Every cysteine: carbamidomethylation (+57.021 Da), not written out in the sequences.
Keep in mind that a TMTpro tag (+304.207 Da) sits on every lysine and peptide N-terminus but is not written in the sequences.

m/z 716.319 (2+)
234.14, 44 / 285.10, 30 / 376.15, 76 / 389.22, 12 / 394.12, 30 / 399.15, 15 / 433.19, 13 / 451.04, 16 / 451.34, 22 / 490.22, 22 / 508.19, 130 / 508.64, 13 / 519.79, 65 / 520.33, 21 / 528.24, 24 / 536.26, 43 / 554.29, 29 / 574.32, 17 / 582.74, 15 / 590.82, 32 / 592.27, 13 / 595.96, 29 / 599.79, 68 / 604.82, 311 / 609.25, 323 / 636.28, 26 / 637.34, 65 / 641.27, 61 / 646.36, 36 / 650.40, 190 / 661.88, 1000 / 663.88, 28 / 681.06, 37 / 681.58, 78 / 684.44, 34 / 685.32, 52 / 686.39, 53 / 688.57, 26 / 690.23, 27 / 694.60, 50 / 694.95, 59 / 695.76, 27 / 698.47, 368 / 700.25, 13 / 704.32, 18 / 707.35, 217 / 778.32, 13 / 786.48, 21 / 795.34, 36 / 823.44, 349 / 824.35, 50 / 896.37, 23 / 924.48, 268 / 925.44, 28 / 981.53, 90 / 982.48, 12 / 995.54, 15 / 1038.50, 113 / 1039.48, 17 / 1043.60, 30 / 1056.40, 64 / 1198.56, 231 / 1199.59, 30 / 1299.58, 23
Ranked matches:
* ACTWTGGCTN (prob. 99%)
Molecular formula: C52[13C]7H91N15[15N]2O20S2
Theoretical neutral mass: 1430.6243 Da
Backbone bonds with an ion: 9 of 9
Species: Streptomyces formicae
Peptide ends: one end was not made by the enzyme
Order taken from the database: none
Peak labels:
* 234.14 = y2
* 394.12 = y3
* 433.19 = y4-H2O
* 490.22 = y5-H2O
* 508.19 = y5
* 536.26 = b2
* 609.25 = y6
* 637.34 = b3
* 707.35 = prec-H2O++
* 823.44 = b4
* 824.35 = b4 isotope
* 896.37 = y8
* 924.48 = b5
* 925.44 = b5 isotope
* 981.53 = b6
* 982.48 = b6 isotope
* 1038.50 = b7
* 1056.40 = y9
* 1198.56 = b8
* 1199.59 = b8 isotope
* 1299.58 = b9

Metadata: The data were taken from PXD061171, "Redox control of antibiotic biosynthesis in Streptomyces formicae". Organism of origin: Streptomyces formicae. Experimental condition: material: whole-cell biomass; medium: SFM agar; time: 5 days growth. Digested with trypsin. Instrument: Orbitrap Eclipse; fragmentation: CID. The fragment scans are low resolution (about ±0.5 m/z).